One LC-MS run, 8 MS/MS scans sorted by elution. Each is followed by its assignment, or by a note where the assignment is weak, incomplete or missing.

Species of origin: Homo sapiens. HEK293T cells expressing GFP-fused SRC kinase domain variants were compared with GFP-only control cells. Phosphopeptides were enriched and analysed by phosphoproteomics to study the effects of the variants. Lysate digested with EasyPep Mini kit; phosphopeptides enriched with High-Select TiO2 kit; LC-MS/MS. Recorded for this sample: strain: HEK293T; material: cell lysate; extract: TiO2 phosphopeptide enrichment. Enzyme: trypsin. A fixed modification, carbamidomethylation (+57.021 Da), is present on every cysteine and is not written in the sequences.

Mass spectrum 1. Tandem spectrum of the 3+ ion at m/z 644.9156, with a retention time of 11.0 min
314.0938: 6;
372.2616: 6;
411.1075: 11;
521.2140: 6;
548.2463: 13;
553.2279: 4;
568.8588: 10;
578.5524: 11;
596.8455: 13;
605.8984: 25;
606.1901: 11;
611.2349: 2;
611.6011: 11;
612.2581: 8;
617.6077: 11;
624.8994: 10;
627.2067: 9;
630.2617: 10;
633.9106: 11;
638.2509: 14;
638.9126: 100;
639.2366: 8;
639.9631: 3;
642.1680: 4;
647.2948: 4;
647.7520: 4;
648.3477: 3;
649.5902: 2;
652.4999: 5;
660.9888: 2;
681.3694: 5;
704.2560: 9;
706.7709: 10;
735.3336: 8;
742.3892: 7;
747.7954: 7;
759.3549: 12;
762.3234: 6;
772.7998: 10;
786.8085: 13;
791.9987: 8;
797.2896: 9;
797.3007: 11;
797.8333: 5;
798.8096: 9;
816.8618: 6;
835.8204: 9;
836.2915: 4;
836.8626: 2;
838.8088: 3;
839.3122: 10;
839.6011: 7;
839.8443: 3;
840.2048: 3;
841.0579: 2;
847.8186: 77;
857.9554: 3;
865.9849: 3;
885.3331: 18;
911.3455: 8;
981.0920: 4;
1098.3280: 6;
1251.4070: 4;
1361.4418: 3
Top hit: THTGERPY[Phospho]ECTECGR
Est. probability: 90%
Modifications: phosphorylation on Y8; Elemental formula: C73H114N25O31PS2
Explained peaks: 521.21 is y4 | 611.23 is y14+++ | 612.26 is precursor-H3PO4+++ | 638.91 is precursor-H2O+++ | 639.24 is precursor-NH3+++ | 704.26 is y10++ | 706.77 is b11++ | 797.29 is y12++ | 838.81 is y13-H2O++ | 839.31 is y13-NH3++ | 847.82 is y13++ | 911.35 is y7 | 1251.41 is y9

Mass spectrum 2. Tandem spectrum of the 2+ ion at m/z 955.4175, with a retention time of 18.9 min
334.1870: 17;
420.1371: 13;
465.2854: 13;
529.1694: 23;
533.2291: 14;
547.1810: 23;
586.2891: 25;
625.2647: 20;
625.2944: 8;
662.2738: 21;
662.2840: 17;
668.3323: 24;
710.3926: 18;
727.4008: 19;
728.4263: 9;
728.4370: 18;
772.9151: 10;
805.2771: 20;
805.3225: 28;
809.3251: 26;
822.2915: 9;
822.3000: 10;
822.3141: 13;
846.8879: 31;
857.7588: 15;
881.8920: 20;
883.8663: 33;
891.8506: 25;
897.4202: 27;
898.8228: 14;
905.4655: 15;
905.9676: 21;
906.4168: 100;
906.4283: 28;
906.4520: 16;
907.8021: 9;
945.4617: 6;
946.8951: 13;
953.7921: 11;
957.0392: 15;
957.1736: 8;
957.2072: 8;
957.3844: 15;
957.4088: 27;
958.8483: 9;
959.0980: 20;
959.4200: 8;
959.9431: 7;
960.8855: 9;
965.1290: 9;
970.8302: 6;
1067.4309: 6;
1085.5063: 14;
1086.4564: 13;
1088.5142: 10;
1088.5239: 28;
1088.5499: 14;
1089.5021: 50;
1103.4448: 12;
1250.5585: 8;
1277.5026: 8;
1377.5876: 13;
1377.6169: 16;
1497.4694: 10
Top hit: FQEQECPPS[Phospho]PEPTRK
Est. probability: 85%
Modifications: phosphorylation on S9; Elemental formula: C78H121N22O30PS
Explained peaks: 533.23 is b4 | 662.27 is b5 | 710.39 is y6-NH3 | 727.40 is y6 | 805.28 is b6-NH3 | 809.33 is y13-NH3++ | 822.31 is b6 | 881.89 is y14++ | 906.43 is precursor-H3PO4++ | 946.90 is precursor-NH3++ | 1088.51 is y9 | 1377.59 is y11

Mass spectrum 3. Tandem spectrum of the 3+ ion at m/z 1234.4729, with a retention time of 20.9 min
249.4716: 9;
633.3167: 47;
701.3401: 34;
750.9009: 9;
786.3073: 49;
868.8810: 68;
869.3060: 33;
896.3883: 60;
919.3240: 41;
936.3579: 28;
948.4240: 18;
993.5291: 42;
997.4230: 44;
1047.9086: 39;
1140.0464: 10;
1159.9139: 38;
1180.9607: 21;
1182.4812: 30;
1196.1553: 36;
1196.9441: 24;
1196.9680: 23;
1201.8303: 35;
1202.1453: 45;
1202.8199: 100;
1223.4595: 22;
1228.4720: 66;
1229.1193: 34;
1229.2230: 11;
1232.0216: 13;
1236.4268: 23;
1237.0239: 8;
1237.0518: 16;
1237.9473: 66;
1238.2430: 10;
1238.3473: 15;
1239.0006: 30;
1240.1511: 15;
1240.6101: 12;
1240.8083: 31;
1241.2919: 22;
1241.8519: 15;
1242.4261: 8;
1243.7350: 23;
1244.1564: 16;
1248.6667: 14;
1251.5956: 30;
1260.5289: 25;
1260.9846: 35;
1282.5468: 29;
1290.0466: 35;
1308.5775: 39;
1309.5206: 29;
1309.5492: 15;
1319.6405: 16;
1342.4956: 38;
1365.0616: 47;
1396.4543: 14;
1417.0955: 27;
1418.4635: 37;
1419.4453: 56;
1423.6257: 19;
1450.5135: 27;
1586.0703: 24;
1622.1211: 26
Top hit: KEGGGDS[Phospho]SASS[Phospho]PTEEEQEQGEIGACSDEGTAQEGK
Est. probability: 30%
Could also be: KEGGGDSS[Phospho]ASS[Phospho]PTEEEQEQGEIGACSDEGTAQEGK (15%); KEGGGDS[Phospho]SAS[Phospho]SPTEEEQEQGEIGACSDEGTAQEGK (5%)
Explained peaks under the best match: 633.32 is y6 | 868.88 is y17++ | 869.31 is b9 | 997.42 is y19++ | 1182.48 is y22-NH3++ | 1196.94 is b22++ | 1201.83 is precursor-H3PO4+++ | 1223.46 is b13-H3PO4 | 1228.47 is precursor-H2O+++ | 1260.98 is b24++ | 1290.05 is y24++ | 1309.52 is y13

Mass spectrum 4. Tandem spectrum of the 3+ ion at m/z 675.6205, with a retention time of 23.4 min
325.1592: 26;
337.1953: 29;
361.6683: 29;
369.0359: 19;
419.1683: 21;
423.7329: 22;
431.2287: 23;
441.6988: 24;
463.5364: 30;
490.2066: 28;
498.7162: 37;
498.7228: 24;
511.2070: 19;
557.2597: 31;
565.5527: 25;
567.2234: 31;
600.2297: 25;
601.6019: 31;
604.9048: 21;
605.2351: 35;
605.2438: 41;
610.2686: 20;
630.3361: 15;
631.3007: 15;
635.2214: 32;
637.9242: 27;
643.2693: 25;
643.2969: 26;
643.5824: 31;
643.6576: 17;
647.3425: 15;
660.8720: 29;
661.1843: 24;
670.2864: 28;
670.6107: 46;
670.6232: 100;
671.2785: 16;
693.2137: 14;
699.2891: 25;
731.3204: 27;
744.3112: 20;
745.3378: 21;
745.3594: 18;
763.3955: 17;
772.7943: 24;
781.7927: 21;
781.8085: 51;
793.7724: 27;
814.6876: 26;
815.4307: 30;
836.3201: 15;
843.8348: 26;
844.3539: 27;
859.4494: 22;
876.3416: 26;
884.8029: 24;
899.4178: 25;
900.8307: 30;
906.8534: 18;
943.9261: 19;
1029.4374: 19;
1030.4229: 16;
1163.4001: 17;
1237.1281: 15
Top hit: VLNHGYDDDNHDY[Phospho]IVR
Est. probability: 90%
Modifications: phosphorylation on Y13; Elemental formula: C84H122N25O32P
Explained peaks: 441.70 is y6++ | 490.21 is y7-NH3++ | 498.72 is y7++ | 604.90 is y14+++ | 605.24 is y9-NH3++ | 605.24 is y14+++ 13C | 745.34 is y5 | 772.79 is y12-NH3++ | 876.34 is b14++ | 906.85 is y14++ | 1029.44 is b9

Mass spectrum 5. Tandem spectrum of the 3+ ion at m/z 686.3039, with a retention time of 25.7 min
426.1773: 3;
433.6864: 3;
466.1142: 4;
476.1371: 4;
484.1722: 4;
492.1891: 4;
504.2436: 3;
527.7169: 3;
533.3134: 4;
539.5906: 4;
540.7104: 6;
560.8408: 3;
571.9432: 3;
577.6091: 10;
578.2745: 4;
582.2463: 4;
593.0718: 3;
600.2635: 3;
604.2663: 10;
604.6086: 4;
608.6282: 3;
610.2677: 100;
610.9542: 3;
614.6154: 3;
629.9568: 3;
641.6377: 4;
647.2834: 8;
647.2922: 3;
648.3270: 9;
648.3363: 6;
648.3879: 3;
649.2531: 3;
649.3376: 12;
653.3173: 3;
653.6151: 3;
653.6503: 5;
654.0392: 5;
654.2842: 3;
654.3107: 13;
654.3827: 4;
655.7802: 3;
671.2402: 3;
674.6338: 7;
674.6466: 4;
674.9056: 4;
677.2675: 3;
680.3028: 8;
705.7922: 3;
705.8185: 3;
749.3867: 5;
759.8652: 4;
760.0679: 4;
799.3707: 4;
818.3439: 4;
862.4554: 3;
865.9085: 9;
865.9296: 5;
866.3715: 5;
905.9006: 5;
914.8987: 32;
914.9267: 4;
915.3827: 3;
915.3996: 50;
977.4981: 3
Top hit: VEPPHSS[Phospho]HEDLTDGLSTR
Est. probability: 60%
Could also be: VEPPHS[Phospho]SHEDLTDGLSTR (30%)
Explained peaks under the best match: 533.31 is y5 | 540.71 is b9++ | 610.27 is y16+++ | 648.33 is y6 | 653.65 is precursor-H3PO4+++ | 680.30 is precursor-H2O+++ | 705.79 is y12++ | 749.39 is y7 | 862.46 is y8 | 865.91 is y16-H3PO4++ | 866.37 is y15++ | 905.90 is y16-H2O++ | 914.90 is y16++ | 915.40 is y16++ 13C | 977.50 is y9

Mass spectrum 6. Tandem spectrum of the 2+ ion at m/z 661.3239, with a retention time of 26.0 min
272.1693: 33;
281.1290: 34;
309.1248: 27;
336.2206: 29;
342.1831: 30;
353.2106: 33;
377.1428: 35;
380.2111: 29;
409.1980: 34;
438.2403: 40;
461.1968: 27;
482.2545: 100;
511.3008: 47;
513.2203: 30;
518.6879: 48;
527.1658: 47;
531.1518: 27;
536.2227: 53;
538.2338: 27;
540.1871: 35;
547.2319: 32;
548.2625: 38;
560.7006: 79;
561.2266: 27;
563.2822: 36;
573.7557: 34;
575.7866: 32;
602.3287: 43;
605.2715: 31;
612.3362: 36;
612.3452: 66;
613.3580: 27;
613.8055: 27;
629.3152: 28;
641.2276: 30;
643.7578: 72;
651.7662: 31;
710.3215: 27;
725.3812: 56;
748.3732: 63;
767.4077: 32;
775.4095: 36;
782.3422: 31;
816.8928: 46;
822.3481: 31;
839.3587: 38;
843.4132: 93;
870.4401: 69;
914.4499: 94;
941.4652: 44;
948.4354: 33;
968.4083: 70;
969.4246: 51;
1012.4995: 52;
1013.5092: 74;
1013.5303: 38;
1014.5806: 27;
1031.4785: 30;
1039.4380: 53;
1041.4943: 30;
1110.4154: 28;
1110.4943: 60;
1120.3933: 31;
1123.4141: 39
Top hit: GGGHVAQIY[Phospho]AIR
Est. probability: 90%
Modifications: phosphorylation on Y9; Elemental formula: C55H89N18O18P
Explained peaks: 309.12 is b4 | 575.79 is y9++ | 612.34 is precursor-H3PO4++ | 843.41 is y6 | 914.45 is y7 | 1013.51 is y8

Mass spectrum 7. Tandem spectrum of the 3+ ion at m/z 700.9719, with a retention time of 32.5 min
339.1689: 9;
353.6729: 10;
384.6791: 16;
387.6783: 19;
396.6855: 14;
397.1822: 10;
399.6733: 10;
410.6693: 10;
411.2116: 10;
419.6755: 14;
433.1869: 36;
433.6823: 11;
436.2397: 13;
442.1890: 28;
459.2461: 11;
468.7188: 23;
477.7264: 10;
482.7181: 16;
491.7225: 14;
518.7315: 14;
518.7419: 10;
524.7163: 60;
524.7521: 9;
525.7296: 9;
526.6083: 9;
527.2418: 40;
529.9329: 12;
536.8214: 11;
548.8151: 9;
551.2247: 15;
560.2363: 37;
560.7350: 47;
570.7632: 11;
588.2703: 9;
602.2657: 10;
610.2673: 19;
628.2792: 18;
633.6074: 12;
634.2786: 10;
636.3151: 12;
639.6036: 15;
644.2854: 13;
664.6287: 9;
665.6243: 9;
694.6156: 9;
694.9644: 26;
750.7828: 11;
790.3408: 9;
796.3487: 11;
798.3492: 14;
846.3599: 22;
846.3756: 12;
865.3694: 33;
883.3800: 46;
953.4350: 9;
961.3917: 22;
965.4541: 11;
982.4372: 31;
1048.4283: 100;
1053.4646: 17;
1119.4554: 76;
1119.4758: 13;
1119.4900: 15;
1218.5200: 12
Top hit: SPHISNCSVASDY[Phospho]LDLDK
Est. probability: 90%
Modifications: phosphorylation on Y13; Elemental formula: C85H134N23O35PS
Explained peaks: 433.19 is b8-H2O++ | 433.68 is b8-NH3++ | 442.19 is b8++ | 482.72 is b9-H2O++ | 491.72 is b9++ | 518.73 is b10-NH3++ | 524.72 is y8++ | 527.24 is b10++ | 551.22 is y9-H2O++ | 560.24 is y9++ | 560.74 is y9++ 13C | 570.76 is b11++ | 628.28 is b12++ | 636.32 is b6 | 639.60 is y16+++ | 644.29 is y11-H2O++ | 694.96 is precursor-H2O+++ | 796.35 is b7 | 846.36 is y6 | 865.37 is b8-H2O | 883.38 is b8 | 961.39 is y7 | 982.44 is b9 | 1048.43 is y8 | 1053.46 is b10 | 1119.46 is y9 | 1218.52 is y10

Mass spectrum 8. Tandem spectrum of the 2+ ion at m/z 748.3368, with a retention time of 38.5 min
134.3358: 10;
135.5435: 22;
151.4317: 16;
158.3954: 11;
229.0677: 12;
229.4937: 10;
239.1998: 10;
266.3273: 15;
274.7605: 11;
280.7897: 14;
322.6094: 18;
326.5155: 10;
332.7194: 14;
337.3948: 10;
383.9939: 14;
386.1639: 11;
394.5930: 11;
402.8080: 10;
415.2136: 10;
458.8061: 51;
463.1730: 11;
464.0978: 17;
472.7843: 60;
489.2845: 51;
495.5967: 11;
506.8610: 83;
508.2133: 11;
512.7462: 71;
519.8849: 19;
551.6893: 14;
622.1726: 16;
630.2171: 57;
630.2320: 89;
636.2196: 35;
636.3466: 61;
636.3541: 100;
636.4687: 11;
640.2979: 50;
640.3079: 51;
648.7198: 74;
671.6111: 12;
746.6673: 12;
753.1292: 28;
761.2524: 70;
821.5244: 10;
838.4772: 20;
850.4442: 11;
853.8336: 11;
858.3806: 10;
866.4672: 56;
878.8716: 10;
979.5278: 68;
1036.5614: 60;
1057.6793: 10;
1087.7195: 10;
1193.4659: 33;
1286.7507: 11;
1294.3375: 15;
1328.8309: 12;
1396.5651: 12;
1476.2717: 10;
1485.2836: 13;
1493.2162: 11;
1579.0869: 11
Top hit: TDY[Phospho]GLMVFADKR
Est. probability: 99%
Modifications: phosphorylation on Y3; Elemental formula: C63H99N16O22PS
Explained peaks: 489.28 is y4 | 630.22 is b5 | 636.35 is y5 | 640.30 is y10++ | 761.25 is b6 | 866.47 is y7 | 979.53 is y8 | 1036.56 is y9 | 1193.47 is b10